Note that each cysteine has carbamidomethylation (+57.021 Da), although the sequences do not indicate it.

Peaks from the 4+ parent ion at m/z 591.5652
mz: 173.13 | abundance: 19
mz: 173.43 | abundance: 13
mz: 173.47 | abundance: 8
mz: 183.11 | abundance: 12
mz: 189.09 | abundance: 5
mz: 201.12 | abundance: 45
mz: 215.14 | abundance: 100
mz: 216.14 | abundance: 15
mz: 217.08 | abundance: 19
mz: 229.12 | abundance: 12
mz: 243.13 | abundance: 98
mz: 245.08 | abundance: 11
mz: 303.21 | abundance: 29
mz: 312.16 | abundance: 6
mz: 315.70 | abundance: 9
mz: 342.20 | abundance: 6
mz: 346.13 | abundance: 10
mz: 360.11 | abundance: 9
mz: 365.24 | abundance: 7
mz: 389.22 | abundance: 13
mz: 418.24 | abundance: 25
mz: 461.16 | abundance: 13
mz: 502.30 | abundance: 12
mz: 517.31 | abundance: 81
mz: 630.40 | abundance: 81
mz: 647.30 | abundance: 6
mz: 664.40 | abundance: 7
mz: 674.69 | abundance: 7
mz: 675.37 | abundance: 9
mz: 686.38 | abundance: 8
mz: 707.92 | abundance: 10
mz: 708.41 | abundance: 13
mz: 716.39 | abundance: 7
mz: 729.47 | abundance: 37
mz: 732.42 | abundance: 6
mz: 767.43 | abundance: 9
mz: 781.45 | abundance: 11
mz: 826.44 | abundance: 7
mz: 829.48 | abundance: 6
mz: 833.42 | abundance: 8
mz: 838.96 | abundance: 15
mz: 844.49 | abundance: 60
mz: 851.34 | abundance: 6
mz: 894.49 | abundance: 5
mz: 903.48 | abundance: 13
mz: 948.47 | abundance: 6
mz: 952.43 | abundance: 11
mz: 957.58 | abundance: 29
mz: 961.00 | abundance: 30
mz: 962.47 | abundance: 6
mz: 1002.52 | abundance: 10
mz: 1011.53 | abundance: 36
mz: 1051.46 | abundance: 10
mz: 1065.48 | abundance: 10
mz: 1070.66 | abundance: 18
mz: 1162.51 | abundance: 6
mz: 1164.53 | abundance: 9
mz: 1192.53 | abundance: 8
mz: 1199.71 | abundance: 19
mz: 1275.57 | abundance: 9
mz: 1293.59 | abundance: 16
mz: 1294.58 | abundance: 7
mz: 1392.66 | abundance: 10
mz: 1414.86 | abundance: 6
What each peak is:
* 303.21 = y2
* 418.24 = y3
* 517.31 = y4
* 630.40 = y5
* 315.70 = y5^2
* 729.47 = y6
* 365.24 = y6^2
* 844.49 = y7
* 957.58 = y8
* 1070.66 = y9
* 1199.71 = y10
* 664.40 = y11^2
* 707.92 = y12^2
* 781.45 = y13^2
* 838.96 = y14^2
* 903.48 = y15^2
* 961.00 = y16^2
* 1011.53 = y17^2
* 674.69 = y17^3
* 243.13 = b2
* 342.20 = b3
* 1293.59 = b11
* 647.30 = b11^2
* 894.49 = y15-H2O^2
* 1002.52 = y17-H2O^2
* 1275.57 = b11-H2O
* 215.14 = a2
* 173.13 = internal VT-CO
* 183.11 = internal VT-H2O
* 189.09 = internal TD-CO
* 201.12 = internal VT
* 217.08 = internal TD
* 229.12 = internal EV
* 245.08 = internal DE
* 346.13 = internal TDE
* 360.11 = internal DED
* 461.16 = internal TDED
Peptide: IEVTDEDFSKELLDVLVDRK (almost certain)
Modified residues: none
Elemental formula: C104H171N25O37
Calculated mass: 2362.2268 Da
Precursor mass error: +2.1 ppm
Share of listed intensity explained: 80%
Species: Fusobacterium nucleatum
Order not fixed by the main ion series: I1-E2, R19-K20

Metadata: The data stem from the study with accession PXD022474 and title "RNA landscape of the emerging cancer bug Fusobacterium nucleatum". In terms of species, the sample is from Fusobacterium nucleatum subsp. nucleatum ATCC 23726. Experimental condition: strain: ATCC 23726. Enzyme used for proteolysis: trypsin. Note that the data were acquired on Orbitrap Fusion with HCD fragmentation.